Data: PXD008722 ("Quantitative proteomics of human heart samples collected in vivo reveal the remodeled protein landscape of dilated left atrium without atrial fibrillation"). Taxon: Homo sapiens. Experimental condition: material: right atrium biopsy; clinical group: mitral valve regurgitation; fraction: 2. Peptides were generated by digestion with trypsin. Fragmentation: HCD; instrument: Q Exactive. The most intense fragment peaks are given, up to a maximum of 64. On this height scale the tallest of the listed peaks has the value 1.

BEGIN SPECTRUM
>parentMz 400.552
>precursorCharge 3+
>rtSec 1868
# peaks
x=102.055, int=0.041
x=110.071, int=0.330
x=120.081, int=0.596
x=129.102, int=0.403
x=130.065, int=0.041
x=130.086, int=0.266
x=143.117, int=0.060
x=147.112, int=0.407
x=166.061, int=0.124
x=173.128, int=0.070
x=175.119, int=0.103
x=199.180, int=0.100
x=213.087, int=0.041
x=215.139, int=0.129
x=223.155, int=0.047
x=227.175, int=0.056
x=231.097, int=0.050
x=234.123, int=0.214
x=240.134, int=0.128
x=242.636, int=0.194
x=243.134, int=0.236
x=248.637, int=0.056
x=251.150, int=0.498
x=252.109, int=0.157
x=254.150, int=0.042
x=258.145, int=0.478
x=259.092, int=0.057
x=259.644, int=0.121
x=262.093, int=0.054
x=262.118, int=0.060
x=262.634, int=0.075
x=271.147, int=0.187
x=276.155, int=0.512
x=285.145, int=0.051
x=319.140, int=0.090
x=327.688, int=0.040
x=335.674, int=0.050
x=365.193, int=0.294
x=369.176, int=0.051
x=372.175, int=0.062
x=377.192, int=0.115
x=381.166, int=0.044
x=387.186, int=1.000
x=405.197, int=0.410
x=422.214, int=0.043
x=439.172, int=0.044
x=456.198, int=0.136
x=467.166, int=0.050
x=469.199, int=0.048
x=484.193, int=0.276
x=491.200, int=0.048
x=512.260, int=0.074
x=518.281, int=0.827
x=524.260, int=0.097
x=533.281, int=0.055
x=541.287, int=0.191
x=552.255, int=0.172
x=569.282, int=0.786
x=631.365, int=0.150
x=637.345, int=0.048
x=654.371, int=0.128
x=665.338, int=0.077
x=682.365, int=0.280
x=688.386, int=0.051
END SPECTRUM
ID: IHNFGLIQ(+0.98)EK 99%
PTMs: deamidation on Q8
Intensity explained: 81%
Backbone bonds with an ion: 8 of 9
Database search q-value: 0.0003
Peak labels:
* 102.055 = imm(E)
* 110.071 = imm(H)
* 120.081 = imm(F)
* 129.102 = y1-18
* 130.086 = y1-17
* 147.112 = y1
* 199.180 = internal LI-28
* 215.139 = internal IQ(+0.98)-28
* 223.155 = a2
* 227.175 = internal LI
* 231.097 = internal Q(+0.98)E-28
* 234.123 = internal NF-28
* 243.134 = internal IQ(+0.98)
* 251.150 = b2
* 252.109 = internal HN
* 258.145 = y2-18
* 259.092 = internal Q(+0.98)E
* 259.644 = y4(2+)
* 262.118 = internal NF
* 276.155 = y2
* 285.145 = b5(2+)
* 319.140 = internal NFG
* 365.193 = b3
* 372.175 = internal IQ(+0.98)E
* 387.186 = y3-18
* 405.197 = y3
* 456.198 = internal HNFG
* 512.260 = b4
* 518.281 = y4
* 541.287 = a5
* 552.255 = b5-17
* 569.282 = b5
* 631.365 = y5
* 654.371 = a6
* 665.338 = b6-17
* 682.365 = b6
* 688.386 = y6